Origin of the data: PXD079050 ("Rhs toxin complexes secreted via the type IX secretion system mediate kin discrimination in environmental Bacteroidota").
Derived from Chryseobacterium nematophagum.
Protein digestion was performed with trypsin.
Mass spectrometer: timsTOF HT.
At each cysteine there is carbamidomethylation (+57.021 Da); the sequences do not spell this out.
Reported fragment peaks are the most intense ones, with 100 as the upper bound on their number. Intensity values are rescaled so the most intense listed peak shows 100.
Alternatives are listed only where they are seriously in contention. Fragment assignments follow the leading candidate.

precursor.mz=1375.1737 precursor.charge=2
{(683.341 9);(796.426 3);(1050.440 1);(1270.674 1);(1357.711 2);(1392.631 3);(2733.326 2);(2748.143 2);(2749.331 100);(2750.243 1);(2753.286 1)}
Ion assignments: y5 683.341, y6 +L 796.426, y10 1270.674, y11 +S 1357.711, b9 1050.440, b12 +TQI 1392.631, p 2749.331
Possible sequences:
1) LGYSYTSYDTQISPYTLLPFEYK [tentative, 60%]
2) another sequence or form [tentative, 40%]
Neutral mass: 2748.333 Da